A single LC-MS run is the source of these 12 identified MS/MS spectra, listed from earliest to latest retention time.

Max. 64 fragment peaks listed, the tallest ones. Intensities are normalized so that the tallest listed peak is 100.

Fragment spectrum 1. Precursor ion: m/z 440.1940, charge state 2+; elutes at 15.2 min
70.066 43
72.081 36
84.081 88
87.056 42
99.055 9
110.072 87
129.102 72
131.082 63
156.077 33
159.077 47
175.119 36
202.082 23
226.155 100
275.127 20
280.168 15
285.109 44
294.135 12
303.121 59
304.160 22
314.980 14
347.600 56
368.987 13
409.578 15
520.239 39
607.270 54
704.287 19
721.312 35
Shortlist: {"ASNSSEER": "99%"}
Elemental formula: C32H54N12O17
Protein's organism: Mus musculus
Peak identities: 87.056 Imm-N, 131.082 a2, 159.077 b2, 175.119 y1, 304.160 y2, 520.239 y4, 607.270 y5, 704.287 y6-NH3, 721.312 y6

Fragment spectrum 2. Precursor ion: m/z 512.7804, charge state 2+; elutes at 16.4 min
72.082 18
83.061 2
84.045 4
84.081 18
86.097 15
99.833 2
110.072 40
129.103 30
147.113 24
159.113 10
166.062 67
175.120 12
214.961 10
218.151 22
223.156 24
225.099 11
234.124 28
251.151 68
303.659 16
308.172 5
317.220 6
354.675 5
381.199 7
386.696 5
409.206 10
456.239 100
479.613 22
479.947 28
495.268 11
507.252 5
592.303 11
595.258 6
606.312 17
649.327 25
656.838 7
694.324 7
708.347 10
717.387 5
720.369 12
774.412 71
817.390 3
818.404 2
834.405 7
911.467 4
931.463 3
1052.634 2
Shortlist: {"IHGGTNQVAK": "99%"}
Elemental formula: C43H73N15O14
Protein's organism: Mus musculus
Peak identities: 72.082 Imm-V, 84.045 Imm-Q-NH3, 84.081 Imm-K-NH3, 86.097 Imm-L/I, 110.072 Imm-H, 129.103 y1-H2O, 147.113 y1, 218.151 y2, 223.156 a2, 251.151 b2, 308.172 b3, 317.220 y3, 354.675 b7(2+), 456.239 y9(2+), 708.347 b7, 717.387 y7, 774.412 y8, 911.467 y9

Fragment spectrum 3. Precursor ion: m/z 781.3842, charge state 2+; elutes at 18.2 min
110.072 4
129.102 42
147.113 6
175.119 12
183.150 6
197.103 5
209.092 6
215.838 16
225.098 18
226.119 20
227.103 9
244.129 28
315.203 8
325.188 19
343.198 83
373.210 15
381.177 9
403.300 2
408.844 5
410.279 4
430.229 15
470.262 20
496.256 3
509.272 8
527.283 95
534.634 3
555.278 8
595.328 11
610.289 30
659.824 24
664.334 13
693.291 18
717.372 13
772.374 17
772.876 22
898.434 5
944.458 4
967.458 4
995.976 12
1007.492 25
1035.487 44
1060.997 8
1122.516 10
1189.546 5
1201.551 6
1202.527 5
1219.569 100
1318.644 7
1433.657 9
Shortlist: {"KDVPDSQQHPGPEK": "99%"}
Elemental formula: C66H104N20O24
Protein's organism: Mus musculus
Peak identities: 110.072 Imm-H, 129.102 y1-H2O, 147.113 y1, 226.119 b2-H2O, 227.103 b2-NH3, 244.129 b2, 315.203 a3, 325.188 b3-H2O, 343.198 b3, 373.210 y3, 381.177 internal PGPE, 430.229 y4, 509.272 y5-H2O, 527.283 y5, 555.278 b5, 610.289 y11(2+), 659.824 y12(2+), 693.291 internal PDSQQH, 772.374 p-H2O(2+), 772.876 p-NH3(2+), 898.434 b8, 1007.492 y9, 1035.487 b9, 1122.516 y10, 1201.551 y11-H2O, 1219.569 y11, 1318.644 y12, 1433.657 y13

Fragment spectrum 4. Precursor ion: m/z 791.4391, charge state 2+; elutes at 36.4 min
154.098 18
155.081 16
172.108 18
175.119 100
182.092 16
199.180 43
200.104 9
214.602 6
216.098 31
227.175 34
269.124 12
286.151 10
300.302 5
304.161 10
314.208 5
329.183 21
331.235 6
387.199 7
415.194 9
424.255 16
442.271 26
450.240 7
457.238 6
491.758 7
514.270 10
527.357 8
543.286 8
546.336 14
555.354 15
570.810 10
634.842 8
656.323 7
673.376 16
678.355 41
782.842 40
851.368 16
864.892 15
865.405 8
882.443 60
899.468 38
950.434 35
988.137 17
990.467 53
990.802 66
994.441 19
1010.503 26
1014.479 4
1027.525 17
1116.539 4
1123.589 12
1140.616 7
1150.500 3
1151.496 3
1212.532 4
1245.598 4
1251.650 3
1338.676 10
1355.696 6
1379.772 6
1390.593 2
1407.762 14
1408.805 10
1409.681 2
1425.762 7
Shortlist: {"LISQIQPEVNRER": "99%"}
Elemental formula: C67H116N22O22
Protein's organism: Mus musculus
Peak identities: 175.119 y1, 199.180 a2, 216.098 internal SQ, 227.175 b2, 286.151 y2-H2O, 304.161 y2, 314.208 b3, 329.183 internal ISQ, 424.255 b4-H2O, 442.271 b4, 450.240 y7(2+), 457.238 internal SQIQ, 514.270 y8(2+), 527.357 a5, 555.354 b5, 570.810 y9(2+), 634.842 y10(2+), 673.376 y5, 678.355 y11(2+), 882.443 y7-NH3, 899.468 y7, 1010.503 y8-NH3, 1027.525 y8, 1123.589 y9-NH3, 1140.616 y9, 1251.650 y10-NH3, 1338.676 y11-NH3, 1355.696 y11, 1379.772 a12, 1407.762 b12

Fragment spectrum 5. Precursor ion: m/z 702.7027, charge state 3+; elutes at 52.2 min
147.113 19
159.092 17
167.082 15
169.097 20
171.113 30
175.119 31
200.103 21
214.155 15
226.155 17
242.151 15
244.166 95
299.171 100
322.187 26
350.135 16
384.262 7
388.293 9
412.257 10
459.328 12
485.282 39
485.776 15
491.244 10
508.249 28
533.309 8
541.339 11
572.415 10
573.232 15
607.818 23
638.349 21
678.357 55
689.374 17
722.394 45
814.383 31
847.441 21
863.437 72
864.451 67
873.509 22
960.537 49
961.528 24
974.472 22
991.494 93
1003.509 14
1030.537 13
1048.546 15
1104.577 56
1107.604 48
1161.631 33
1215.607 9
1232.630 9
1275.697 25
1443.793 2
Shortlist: {"QMSKDIQPAFSADDIAKIK": "90%"}
Elemental formula: C92H152N24O30S
Protein's organism: Mus musculus
Peak identities: 147.113 y1, 388.293 y3, 459.328 y4, 491.244 b9-H2O(2+), 572.415 y5, 573.232 b5-NH3, 638.349 y12(2+), 814.383 b7-NH3, 873.509 y8, 960.537 y9, 1107.604 y10, 1161.631 y11-NH3, 1275.697 y12
Further peaks fit a co-eluting peptide: VAQIQNAGLGEFR, charge 2, m/z 701.88; its peaks: 171.113 b2, 175.119 y1, 299.171 b3, 322.187 y2, 412.257 b4, 508.249 y4, 678.357 y6, 863.437 y8, 991.494 y9, 1104.577 y10

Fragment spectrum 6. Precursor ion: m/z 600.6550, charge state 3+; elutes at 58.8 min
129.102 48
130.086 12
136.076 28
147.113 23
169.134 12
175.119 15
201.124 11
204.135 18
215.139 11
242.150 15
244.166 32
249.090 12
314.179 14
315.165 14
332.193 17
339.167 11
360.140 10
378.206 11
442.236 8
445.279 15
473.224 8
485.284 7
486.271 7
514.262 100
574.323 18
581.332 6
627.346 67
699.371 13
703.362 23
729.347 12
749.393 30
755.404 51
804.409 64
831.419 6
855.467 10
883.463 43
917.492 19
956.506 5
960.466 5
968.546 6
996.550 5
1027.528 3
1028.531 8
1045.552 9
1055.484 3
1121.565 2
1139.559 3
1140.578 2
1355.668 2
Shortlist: {"REVEIQQLTEELQGK": "99%"}
Elemental formula: C76H130N22O28
Protein's organism: Mus musculus
Peak identities: 129.102 y1-H2O, 130.086 y1-NH3, 147.113 y1, 204.135 y2, 215.139 internal LT, 242.150 internal IQ, 314.179 b5(2+), 315.165 y3-NH3, 332.193 y3, 360.140 internal TEE, 378.206 b6(2+), 442.236 b7(2+), 445.279 y4, 473.224 internal LTEE, 514.262 b4, 574.323 y5, 627.346 b5, 699.371 y12-H2O(2+), 703.362 y6, 749.393 y13-NH3(2+), 755.404 b6, 804.409 y7, 855.467 a7, 883.463 b7, 917.492 y8, 968.546 a8, 996.550 b8, 1028.531 y9-NH3, 1045.552 y9, 1355.668 b11
Further peaks fit a co-eluting peptide: IDTRNELESYAYSLK, charge 3, m/z 601.30; its peaks: 581.332 y5, 729.347 b6, 831.419 y7, 960.466 y8

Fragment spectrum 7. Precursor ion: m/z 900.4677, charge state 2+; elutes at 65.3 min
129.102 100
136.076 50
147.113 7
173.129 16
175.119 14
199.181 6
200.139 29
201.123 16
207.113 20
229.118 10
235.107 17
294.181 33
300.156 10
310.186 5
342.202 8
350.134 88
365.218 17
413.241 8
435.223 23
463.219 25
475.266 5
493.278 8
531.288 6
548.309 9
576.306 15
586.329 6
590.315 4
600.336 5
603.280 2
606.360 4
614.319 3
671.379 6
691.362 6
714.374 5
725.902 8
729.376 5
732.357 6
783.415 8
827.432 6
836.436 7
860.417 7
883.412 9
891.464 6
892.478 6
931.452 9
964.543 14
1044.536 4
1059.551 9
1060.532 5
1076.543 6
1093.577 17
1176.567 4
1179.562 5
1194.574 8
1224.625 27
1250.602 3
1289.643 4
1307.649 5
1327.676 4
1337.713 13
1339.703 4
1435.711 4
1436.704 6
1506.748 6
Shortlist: {"YADLLMEKETLQAKF": "99%"}
Elemental formula: C82H130N18O25S
Peak identities: 136.076 Imm-Y, 200.139 internal AK, 201.123 internal DL-CO, 207.113 a2, 229.118 internal DL, 235.107 b2, 294.181 y2, 300.156 internal ADL, 342.202 internal DLL, 350.134 b3, 365.218 y3, 413.241 internal ADLL, 435.223 a4, 463.219 b4, 475.266 y4-H2O, 493.278 y4, 548.309 a5, 576.306 b5, 606.360 y5, 725.902 y12(2+), 783.415 y13(2+), 891.464 p-H2O(2+), 964.543 y8, 1176.567 b10-H2O, 1194.574 b10, 1224.625 y10, 1289.643 b11-H2O, 1307.649 b11, 1337.713 y11, 1435.711 b12, 1436.704 b12 M+1, 1506.748 b13

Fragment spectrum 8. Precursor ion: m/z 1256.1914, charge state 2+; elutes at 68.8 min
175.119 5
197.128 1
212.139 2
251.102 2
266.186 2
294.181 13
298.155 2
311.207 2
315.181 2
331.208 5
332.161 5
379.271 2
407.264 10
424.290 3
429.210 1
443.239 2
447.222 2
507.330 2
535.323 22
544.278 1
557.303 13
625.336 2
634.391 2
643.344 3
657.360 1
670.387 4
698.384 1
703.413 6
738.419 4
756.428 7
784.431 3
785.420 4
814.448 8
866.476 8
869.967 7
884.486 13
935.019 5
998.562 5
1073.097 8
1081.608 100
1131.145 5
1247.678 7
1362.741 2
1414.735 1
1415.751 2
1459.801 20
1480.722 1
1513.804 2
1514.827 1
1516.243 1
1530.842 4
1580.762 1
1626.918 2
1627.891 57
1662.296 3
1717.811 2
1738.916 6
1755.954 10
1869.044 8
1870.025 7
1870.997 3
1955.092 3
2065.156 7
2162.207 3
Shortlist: {"YSVPPVLQPAPHQVITNLPEGVR": "99%"}
Elemental formula: C115H183N31O32
Protein's organism: Mus musculus
Peak identities: 175.119 y1, 197.128 internal VP, 251.102 b2, 294.181 internal VPP, 331.208 y3, 332.161 b3-H2O, 407.264 internal PPVL, 429.210 b4-H2O, 447.222 b4, 535.323 internal PPVLQ, 544.278 b5, 557.303 y5, 625.336 b6-H2O, 643.344 b6, 670.387 y6, 738.419 b7-H2O, 756.428 b7, 784.431 y7, 814.448 y15(2+), 866.476 b8-H2O, 869.967 y16-NH3(2+), 884.486 b8, 935.019 y17(2+), 998.562 y9, 1073.097 y20-NH3(2+), 1081.608 y20(2+), 1131.145 y21(2+), 1247.678 p-NH3(2+), 1362.741 y12, 1414.735 b13, 1459.801 y13, 1513.804 b14, 1530.842 y14, 1627.891 y15, 1738.916 y16-NH3, 1755.954 y16, 1869.044 y17, 1955.092 b18, 2065.156 y19, 2162.207 y20

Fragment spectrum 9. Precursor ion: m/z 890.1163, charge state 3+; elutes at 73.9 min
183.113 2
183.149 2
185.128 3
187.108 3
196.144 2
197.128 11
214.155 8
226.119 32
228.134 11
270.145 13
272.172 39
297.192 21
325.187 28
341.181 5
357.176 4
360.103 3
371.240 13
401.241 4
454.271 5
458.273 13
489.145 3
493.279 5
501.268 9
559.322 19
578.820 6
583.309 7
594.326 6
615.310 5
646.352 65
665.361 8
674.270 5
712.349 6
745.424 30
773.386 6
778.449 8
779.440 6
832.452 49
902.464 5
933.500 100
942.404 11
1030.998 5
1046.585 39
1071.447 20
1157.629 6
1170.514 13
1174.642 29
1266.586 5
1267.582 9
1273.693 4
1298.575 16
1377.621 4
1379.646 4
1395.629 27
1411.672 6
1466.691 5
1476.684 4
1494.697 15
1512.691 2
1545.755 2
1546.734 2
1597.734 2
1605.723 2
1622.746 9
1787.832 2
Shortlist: {"GAPVPATALEEDDEVQITSVSTSVPR": "99%"}
Elemental formula: C113H186N30O44
Protein's organism: Mus musculus
Peak identities: 185.128 internal AL, 187.108 internal SV, 197.128 internal PV, 226.119 b3, 228.134 internal VQ, 270.145 internal PAT, 272.172 y2, 297.192 a4, 325.187 b4, 341.181 internal PATA, 357.176 internal EVQ, 360.103 internal EDD, 371.240 y3, 401.241 internal ITSV, 458.273 y4, 489.145 internal EEDD, 493.279 b6, 559.322 y5, 578.820 y11-H2O(2+), 583.309 internal PATALE, 594.326 b7, 646.352 y6, 665.361 b8, 745.424 y7, 778.449 b9, 832.452 y8, 933.500 y9, 1046.585 y10, 1174.642 y11, 1266.586 b13, 1377.621 b14-H2O, 1395.629 b14, 1476.684 b15-H2O, 1494.697 b15, 1605.723 b16-NH3, 1622.746 b16

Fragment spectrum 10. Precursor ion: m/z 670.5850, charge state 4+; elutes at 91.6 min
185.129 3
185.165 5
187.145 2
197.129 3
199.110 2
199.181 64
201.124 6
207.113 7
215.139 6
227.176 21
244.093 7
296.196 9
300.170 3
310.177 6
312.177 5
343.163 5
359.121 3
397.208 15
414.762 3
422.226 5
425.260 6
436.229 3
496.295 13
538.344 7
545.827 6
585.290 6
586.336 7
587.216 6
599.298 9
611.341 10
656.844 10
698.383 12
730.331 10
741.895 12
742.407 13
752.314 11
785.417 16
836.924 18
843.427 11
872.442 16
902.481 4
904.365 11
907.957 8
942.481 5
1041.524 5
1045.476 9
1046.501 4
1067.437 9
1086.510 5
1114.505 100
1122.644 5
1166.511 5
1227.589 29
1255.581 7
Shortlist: {"FDDGAVFLAACSSGDTDEVLKLLHR": "90%"}
Elemental formula: C117H183N31O39S
Protein's organism: Mus musculus
Peak identities: 312.177 y2, 425.260 y3, 538.344 y4, 698.383 y12(2+), 741.895 y13(2+), 752.314 b7, 785.417 y14(2+), 836.924 y15(2+), 872.442 y16(2+), 907.957 y17(2+), 1122.644 y9

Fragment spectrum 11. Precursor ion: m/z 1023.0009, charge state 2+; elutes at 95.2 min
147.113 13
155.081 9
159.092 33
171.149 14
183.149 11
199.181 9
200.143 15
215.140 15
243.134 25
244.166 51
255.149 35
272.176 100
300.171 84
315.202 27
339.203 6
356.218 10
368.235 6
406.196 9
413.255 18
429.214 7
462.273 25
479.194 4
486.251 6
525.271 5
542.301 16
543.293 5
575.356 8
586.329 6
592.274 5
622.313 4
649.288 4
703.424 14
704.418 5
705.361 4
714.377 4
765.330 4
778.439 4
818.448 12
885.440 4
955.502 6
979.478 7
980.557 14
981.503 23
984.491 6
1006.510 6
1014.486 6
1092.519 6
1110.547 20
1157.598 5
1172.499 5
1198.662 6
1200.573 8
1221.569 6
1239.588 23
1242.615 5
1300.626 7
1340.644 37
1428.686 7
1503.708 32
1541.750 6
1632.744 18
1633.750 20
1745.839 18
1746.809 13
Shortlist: {"WLLEYTEEYDQIFAPK": "99%"}
Elemental formula: C98H137N19O29
Protein's organism: Mus musculus
Peak identities: 147.113 y1, 159.092 Imm-W, 215.140 internal LE-CO, 243.134 internal LE, 244.166 y2, 272.176 a2, 300.171 b2, 315.202 y3, 356.218 internal LLE, 406.196 internal LEY, 413.255 b3, 462.273 y4, 542.301 b4, 575.356 y5, 703.424 y6, 705.361 b5, 818.448 y7, 981.503 y8, 1014.486 p-NH3(2+), 1110.547 y9, 1221.569 y10-H2O, 1239.588 y10, 1340.644 y11, 1503.708 y12, 1632.744 y13, 1633.750 y13 M+1, 1745.839 y14

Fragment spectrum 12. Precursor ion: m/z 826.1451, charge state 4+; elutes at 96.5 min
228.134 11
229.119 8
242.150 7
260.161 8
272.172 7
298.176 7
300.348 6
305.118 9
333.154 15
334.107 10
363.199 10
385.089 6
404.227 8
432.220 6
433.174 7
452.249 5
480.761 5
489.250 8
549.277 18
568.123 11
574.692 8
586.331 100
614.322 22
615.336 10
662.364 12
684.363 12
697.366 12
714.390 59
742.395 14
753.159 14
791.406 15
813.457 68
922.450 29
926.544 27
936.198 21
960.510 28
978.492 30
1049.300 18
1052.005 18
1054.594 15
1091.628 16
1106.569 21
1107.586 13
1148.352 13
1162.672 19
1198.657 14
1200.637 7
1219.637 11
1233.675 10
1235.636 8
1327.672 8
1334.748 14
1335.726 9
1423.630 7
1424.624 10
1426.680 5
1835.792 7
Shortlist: {"FANVPDSILLEAKDSGYSDDEIMELWSTR": "90%"}
Elemental formula: C145H221N35O51S
Protein's organism: Mus musculus
Peak identities: 333.154 b3, 363.199 y3, 404.227 a4, 432.220 b4, 549.277 y4, 662.364 y5, 791.406 y6, 922.450 y7, 1426.680 y25-H2O(2+)

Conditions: The sample comes from Mus musculus. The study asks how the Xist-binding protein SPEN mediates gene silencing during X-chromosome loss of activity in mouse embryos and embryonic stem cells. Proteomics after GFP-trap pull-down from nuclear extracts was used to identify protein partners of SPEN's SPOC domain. Conditions of this sample: material: nuclear extract; extract: GFP-trap immunoprecipitate. Enzyme: trypsin. Instrument = Q Exactive HF-X; fragmentation = HCD.